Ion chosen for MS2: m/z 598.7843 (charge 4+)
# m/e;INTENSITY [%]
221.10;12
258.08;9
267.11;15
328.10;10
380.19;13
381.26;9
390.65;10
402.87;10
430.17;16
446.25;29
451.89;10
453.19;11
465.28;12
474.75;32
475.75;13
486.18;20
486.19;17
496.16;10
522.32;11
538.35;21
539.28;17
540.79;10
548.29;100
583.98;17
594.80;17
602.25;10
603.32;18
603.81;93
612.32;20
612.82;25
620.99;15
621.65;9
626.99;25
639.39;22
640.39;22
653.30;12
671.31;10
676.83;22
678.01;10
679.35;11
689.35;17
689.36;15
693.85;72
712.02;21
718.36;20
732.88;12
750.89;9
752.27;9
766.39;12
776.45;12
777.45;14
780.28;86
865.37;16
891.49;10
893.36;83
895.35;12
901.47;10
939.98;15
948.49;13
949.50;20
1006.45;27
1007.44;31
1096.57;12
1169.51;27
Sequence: C(+39.99)PSWEHIIYQFGDHTHLIR [moderate, 70%]
Measured neutral mass: 2391.108 Da
Peak annotations: 267.11 is internal-EH | 328.10 is b3+ | 380.19 is internal-EHI | 446.25 is y7++ | 453.19 is internal-WEH | 465.28 is internal-THLI | 474.75 is y8++ | 496.16 is b4-H2O+ | 538.35 is y4+ | 539.28 is y9-H2O++ | 548.29 is y9++ | 583.98 is y14+++ | 603.32 is y10-H2O++ | 603.81 is y10-NH3++ | 612.32 is y10++ | 626.99 is y15+++ | 639.39 is y5+ | 693.85 is y11++ | 776.45 is y6+ | 780.28 is b6+ | 865.37 is a7+ | 891.49 is y7+ | 893.36 is b7+ | 939.98 is y15++ | 1006.45 is b8+ | 1007.44 is b8+ isotope | 1169.51 is b9+

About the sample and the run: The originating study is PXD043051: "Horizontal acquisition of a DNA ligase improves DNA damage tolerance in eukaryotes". Sample organism: Adineta vaga. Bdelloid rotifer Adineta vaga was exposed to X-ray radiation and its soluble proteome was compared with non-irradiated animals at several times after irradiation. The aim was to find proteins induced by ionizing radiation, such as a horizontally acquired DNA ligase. Sample conditions: material: whole animal soluble protein extract. The digesting enzyme was trypsin. Spectrometer: timsTOF Pro.